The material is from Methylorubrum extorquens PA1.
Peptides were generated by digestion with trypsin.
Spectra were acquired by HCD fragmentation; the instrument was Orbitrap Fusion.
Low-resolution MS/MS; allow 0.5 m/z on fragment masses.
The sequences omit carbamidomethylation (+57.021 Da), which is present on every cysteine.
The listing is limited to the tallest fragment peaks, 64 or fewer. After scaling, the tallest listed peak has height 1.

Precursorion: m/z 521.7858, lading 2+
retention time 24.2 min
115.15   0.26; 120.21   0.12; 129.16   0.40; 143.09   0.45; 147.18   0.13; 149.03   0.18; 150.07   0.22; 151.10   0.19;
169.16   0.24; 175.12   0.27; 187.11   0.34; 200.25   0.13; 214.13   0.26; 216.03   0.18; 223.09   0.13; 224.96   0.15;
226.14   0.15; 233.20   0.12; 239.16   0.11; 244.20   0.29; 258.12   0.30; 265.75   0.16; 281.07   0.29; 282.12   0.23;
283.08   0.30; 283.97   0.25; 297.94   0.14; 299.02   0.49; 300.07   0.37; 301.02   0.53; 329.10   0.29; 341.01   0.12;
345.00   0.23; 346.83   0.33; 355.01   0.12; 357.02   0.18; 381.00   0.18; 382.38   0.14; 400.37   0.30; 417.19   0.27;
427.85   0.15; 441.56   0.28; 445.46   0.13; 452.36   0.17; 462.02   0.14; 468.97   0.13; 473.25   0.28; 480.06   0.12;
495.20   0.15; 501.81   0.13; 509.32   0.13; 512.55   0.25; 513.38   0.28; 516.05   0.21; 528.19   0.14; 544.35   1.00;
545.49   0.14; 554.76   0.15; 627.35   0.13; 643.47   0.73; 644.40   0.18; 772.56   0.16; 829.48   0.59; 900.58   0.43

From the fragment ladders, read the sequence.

With m/z 521.7858 and charge 2+, the precursor has a neutral mass of 1041.557 Da.

Reading the y ions from the C-terminus, with water plus a proton (19.018) as the start:
y1 175.12: +156.10 = R
y? 473.25: +298.13 = residues left unassigned
y? 544.35: +71.10 = A
y? 643.47: +99.12 = V
y? 772.56: +129.09 = E
y? 829.48: +56.92 = G
y? 900.58: +71.10 = A
Between the last y ion and the whole peptide (MH+): 141.98 = maybe A + A

Stepping through the b ions from the N-terminus, beginning from a proton (1.007):
b2 143.09: +142.08 = maybe A + A
b3 214.13: +71.04 = A

Sequence with mass gaps: [142.08]AGEVA[298.13]R.

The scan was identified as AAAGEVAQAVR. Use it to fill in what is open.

142.08: AA, 142.074 by calculation
298.13: QAV, 298.164 by calculation
Peptide mass: 1041.557 Da (calculated).

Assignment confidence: 99%
Fragment matches:
a2 115.15
b2 143.09
y1 175.12
b3 214.13
y4 473.25
y5 544.35
y5 M+1 545.49
y6 643.47
y6 M+1 644.40
y7 772.56
y8 829.48
y9 900.58